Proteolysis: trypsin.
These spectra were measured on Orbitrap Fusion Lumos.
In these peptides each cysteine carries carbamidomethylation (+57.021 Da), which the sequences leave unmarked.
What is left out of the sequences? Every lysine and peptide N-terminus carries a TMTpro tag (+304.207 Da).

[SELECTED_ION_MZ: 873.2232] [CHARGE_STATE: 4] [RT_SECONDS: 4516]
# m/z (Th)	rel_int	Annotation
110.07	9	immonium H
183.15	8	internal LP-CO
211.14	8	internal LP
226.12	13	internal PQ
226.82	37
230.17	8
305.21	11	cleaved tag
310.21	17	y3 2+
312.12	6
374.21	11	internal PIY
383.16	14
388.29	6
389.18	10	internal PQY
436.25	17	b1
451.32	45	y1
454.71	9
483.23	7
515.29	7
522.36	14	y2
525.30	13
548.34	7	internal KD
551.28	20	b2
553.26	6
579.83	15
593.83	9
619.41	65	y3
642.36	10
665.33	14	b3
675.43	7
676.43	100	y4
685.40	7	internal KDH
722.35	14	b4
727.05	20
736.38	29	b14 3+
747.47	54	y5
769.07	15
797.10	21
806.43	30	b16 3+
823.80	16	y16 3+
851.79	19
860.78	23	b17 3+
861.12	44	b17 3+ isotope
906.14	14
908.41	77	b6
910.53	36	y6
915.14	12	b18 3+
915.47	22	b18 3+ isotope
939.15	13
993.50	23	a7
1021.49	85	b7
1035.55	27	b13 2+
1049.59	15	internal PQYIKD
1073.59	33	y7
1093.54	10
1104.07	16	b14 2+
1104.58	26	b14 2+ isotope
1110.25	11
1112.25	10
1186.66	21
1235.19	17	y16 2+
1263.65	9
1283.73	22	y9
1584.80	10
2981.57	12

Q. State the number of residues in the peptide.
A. Its length is 23 residues.

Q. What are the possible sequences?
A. {"MDNGEGLPQYIKDHPIYYAGPAK": "99%"}

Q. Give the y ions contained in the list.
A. y1, y2, y3, y4, y5, y6, y7, y9 and y16.

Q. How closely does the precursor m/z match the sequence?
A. Error +1.5 ppm vs. calculated m/z 873.2219.